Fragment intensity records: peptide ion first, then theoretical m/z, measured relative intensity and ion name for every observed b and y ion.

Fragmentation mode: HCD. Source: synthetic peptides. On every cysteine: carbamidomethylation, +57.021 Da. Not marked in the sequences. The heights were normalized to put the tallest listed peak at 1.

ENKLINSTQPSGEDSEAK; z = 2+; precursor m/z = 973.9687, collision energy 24
147.113:0.04 (y1)|218.150:0.16 (y2)|244.093:0.03 (b2)|372.188:0.08 (b3)|434.225:0.22 (y4)|485.272:0.30 (b4)|549.251:0.07 (y5)|598.356:0.25 (b5)
712.399:0.09 (b6)|735.316:0.06 (y7)|799.431:0.05 (b7)|822.348:0.03 (y8)|852.426:0.19 (y16++)|900.479:0.06 (b8)|900.916:0.04 (b17++)|909.447:0.17 (y17++)
919.400:1.00 (y9)|1028.537:0.37 (b9)|1047.459:0.09 (y10)|1148.507:0.14 (y11)|1212.622:0.04 (b11)|1235.539:0.22 (y12)|1349.582:0.49 (y13)|1462.666:0.28 (y14)
1513.713:0.11 (b14)|1575.750:0.16 (y15)|1729.787:0.05 (b16)

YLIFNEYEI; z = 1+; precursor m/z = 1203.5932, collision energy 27
277.155:1.00 (b2)|390.239:0.74 (b3)|424.208:0.21 (y3)|537.307:0.14 (b4)|667.293:0.69 (y5)|780.393:0.79 (b6)|943.456:0.19 (b7)|1072.499:0.20 (b8)

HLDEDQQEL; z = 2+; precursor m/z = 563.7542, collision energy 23
132.102:0.26 (y1)|251.150:0.03 (b2)|261.145:0.20 (y2)|366.177:0.04 (b3)|369.656:0.24 (b6++)|389.203:0.06 (y3)|433.686:0.41 (b7++)|495.220:0.15 (b4)
498.207:0.48 (b8++)|610.247:0.36 (b5)|738.305:0.68 (b6)|866.364:1.00 (b7)|995.406:0.52 (b8)

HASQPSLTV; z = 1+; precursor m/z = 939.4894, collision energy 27
209.103:0.34 (b2)|296.135:0.10 (b3)|424.194:1.00 (b4)|516.303:0.60 (y5)|521.247:0.06 (b5)|608.279:0.11 (b6)|644.361:0.08 (y6)|721.363:0.45 (b7)
731.393:0.08 (y7)|822.410:0.31 (b8)

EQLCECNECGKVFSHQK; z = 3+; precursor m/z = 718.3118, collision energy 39
147.113:0.69 (y1)|258.108:0.75 (b2)|275.171:0.56 (y2)|412.230:0.71 (y3)|499.262:0.75 (y4)|646.331:1.00 (y5)|745.399:0.66 (y6)|747.335:0.19 (y12++)
891.871:0.17 (y14++)|930.516:0.39 (y8)|1090.546:0.50 (y9)|1219.589:0.18 (y10)

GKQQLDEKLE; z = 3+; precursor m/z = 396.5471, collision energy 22
148.060:0.07 (y1)|186.124:0.10 (b2)|221.624:0.06 (b4++)|259.645:0.01 (y4++)|261.145:0.05 (y2)|278.166:0.08 (b5++)|314.182:0.05 (b3)|317.158:0.06 (y5++)
335.680:0.06 (b6++)|373.700:0.07 (y6++)|389.239:0.14 (y3)|442.241:0.39 (b4)|464.248:0.01 (b8++)|501.759:0.02 (y8++)|518.282:0.40 (y4)|520.790:0.03 (b9++)
555.325:0.04 (b5)|565.806:0.04 (y9++)|633.309:1.00 (y5)|670.352:0.01 (b6)|746.393:0.08 (y6)|799.394:0.01 (b7)|927.489:0.01 (b8)

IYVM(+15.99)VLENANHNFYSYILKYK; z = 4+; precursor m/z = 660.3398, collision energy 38
147.113:0.41 (y1)|277.155:1.00 (b2)|310.176:0.90 (y2)|332.723:0.09 (y5++)|376.223:0.28 (b3)|438.271:0.50 (y3)|523.258:0.23 (b4)|551.355:0.63 (y4)
622.327:0.16 (b5)|664.439:0.28 (y5)|827.503:0.19 (y6)|831.415:0.15 (b20+++)|887.949:0.10 (y14++)|914.535:0.25 (y7)|952.471:0.15 (y15++)|1009.013:0.16 (y16++)
1058.547:0.12 (y17++)|1077.598:0.15 (y8)|1224.666:0.11 (y9)|1338.709:0.13 (y10)

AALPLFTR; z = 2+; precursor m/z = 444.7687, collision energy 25
143.081:0.08 (b2)|175.119:0.01 (y1)|256.166:0.09 (b3)|268.663:0.01 (y4++)|276.167:0.01 (y2)|317.190:0.62 (y5++)|353.218:0.01 (b4)|373.732:0.15 (y6++)
423.235:0.09 (y3)|466.302:0.01 (b5)|536.319:0.08 (y4)|633.372:1.00 (y5)|746.456:0.07 (y6)|817.493:0.01 (y7)

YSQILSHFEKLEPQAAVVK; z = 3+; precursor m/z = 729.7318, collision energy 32
147.113:0.63 (y1)|173.128:0.19 (y3++)|244.166:0.15 (y5++)|246.181:0.26 (y2)|251.103:0.28 (b2)|356.721:0.15 (y7++)|379.161:0.22 (b3)|487.324:0.15 (y5)
492.245:0.13 (b4)|673.859:0.16 (b11++)|712.435:1.00 (y7)|748.417:0.21 (y13++)|791.933:0.29 (y14++)|841.478:0.26 (y8)|848.475:0.45 (y15++)|905.017:0.14 (y16++)
954.562:0.20 (y9)|1012.562:0.26 (y18++)|1105.531:0.15 (b9)